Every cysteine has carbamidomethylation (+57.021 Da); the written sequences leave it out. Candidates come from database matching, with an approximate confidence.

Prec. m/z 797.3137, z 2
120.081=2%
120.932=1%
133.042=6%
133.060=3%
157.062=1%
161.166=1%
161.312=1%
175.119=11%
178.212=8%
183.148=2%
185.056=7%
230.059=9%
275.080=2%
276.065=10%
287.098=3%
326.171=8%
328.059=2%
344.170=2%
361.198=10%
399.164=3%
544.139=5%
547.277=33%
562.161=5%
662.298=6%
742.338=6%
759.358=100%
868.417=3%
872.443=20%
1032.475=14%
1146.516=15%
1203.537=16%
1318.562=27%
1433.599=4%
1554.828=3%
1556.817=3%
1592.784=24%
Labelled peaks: 175.119 [y1 +R] | 361.198 [y2 +W] | 547.277 [y3 +W] | 759.358 [y5 +PD] | 872.443 [y6 +L] | 1032.475 [y7 +C] | 1146.516 [y8 +N] | 1203.537 [y9 +G] | 1318.562 [y10 +N(deam)] | 1433.599 [y11 +D] | 276.065 [b2 +CD] | 562.161 [b5 +N(deam)GN] | 344.170 [y2-NH3] | 742.338 [y5-NH3] | 133.042 [a1] | 275.080 [int. NC] | 287.098 [int. N(deam)GN] | 326.171 [int. LPD] | 399.164 [int. PDW]
Proposed peptides:
  CDN(deam)GNCLPDWWR (confidence 0.99)
Molecular formula: C67H92N20O22S2 | Calculated mass: 1592.6136 Da | Precursor mass error: -0.5 ppm | Explained intensity: 78% | Cleavages seen: 10 of 11 | Protein match: Sortilin-related receptor (LOC113495973, A0A7E5VR08) | Residues: 1496-1507 | Precursor neutral mass: 1592.613 Da | Order not shown by the fragments: P8-D9

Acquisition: The study's record names Spodoptera frugiperda and Trichoplusia ni. Sample conditions: strain: High Five; material: cells; extract: tryptic peptides, high pH reversed-phase prefractionated; method: MaxQuant Andromeda peak list, HCD FTMS. Protein cleavage by trypsin. Note that fragments of known charge are reported as if singly charged.